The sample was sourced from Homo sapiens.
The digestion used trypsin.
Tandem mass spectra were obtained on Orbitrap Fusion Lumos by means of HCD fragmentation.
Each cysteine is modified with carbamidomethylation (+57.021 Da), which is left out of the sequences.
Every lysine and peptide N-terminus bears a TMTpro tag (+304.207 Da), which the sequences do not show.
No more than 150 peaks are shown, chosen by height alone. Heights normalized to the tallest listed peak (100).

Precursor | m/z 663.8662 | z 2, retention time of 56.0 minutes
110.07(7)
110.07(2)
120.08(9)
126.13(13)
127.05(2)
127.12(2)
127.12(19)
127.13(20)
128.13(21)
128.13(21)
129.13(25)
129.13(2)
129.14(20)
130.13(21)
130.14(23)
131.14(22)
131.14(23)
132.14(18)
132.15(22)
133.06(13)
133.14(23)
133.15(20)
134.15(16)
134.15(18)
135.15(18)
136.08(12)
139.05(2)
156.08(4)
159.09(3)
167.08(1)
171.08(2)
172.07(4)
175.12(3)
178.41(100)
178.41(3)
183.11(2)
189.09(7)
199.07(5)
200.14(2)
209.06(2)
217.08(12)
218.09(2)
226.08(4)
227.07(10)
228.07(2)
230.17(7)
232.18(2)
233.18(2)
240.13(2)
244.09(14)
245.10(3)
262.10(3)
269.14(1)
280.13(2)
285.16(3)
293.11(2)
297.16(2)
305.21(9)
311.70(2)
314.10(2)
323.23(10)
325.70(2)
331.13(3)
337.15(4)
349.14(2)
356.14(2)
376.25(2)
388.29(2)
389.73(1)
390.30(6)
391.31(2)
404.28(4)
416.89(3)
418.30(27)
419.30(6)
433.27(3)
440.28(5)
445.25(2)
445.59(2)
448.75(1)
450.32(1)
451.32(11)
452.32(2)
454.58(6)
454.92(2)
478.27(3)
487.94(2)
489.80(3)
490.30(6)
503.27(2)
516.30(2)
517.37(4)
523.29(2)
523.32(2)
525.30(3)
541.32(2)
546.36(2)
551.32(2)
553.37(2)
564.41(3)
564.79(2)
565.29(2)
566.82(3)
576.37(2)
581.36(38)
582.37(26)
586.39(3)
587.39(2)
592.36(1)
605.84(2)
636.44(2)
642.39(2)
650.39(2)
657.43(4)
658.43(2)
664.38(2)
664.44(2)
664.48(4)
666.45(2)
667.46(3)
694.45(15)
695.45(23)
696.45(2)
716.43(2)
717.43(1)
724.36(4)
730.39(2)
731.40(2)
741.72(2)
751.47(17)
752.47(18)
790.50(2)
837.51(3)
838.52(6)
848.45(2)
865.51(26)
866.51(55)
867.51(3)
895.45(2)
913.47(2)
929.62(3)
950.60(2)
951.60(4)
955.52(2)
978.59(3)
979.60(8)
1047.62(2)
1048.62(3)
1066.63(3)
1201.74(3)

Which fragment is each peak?
ion	m/z
y2	262.10
y3	349.14
b1	418.30
b2	581.36
b3	694.45
b4	751.47
b5	865.51
b6	978.59
y2-H2O	244.09
y3-H2O	331.13
b7-H2O	1047.62
a1	390.30
a2	553.37
a3	666.45
a5	837.51
a6	950.60
IGN internal	285.16
imm(Y)	136.08
tag ion	305.21
reporter	126.13
reporter	127.12
reporter	127.12
reporter	127.13
reporter	128.13
reporter	128.13
reporter	129.13
reporter	129.13
reporter	129.14
reporter	130.13
reporter	130.14
reporter	131.14
reporter	131.14
reporter	132.14
reporter	132.15
reporter	133.14
reporter	133.15
reporter	134.15
reporter	134.15
reporter	135.15
y2-H2O isotope	245.10
a1 isotope	391.31
b1 isotope	419.30
b2 isotope	582.37

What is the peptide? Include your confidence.
LYIGNLSEN (99%)

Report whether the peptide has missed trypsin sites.
The peptide contains none.

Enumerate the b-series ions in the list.
b1, b2, b3, b4, b5 and b6.

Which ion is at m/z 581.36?
m/z 581.36: b2, the first 2 residues (LY), charge 1+.

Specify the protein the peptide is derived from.
Insulin-like growth factor 2 mRNA-binding protein 3 (IGF2BP3, O00425), residues 4 to 12.